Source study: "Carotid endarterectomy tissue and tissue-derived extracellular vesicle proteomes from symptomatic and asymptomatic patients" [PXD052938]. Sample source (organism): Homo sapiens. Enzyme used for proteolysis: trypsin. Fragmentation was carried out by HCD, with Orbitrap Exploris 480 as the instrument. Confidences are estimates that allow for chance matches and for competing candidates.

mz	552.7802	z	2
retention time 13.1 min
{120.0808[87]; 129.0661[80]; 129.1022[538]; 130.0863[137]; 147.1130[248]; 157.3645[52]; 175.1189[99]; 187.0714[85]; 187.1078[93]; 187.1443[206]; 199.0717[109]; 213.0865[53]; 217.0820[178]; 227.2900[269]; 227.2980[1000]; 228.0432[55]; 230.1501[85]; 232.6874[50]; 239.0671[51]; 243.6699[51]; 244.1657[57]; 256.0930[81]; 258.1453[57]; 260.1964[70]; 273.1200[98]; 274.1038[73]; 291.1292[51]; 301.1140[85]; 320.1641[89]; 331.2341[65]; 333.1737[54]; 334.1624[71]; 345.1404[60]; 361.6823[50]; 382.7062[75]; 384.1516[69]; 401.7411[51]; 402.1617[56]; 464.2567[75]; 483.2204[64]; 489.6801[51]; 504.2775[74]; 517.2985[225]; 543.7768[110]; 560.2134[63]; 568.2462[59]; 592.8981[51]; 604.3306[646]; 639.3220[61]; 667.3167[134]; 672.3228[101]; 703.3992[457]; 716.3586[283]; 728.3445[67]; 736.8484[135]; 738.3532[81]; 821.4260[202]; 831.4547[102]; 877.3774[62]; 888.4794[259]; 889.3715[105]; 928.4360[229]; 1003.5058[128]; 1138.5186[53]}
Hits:
  TDGQVSGEAIK | very strong
Mods: none
Monoisotopic mass: 1103.5459 Da
Precursor error: -0.0 ppm
Share of listed intensity explained: 44%
Cleavages seen: 9 of 10
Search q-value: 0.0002
Observed mass: 1103.546 Da
Order taken from the database: G7-E8
Peaks accounted for: y6 (604.3306), y1-H2O (129.1022), y7 (703.3992), y9 (888.4794), y1 (147.1130), y5 (517.2985), b2 (217.0820), y1-NH3 (130.0863), y10 (1003.5058), parent-H2O^2+ (543.7768), b2-H2O (199.0717), y8 (831.4547), int DGQ (301.1140), b3-H2O (256.0930), b3 (274.1038), y2 (260.1964), b4-H2O (384.1516), y3 (331.2341), b5-H2O (483.2204), int SGEA (345.1404), b4 (402.1617)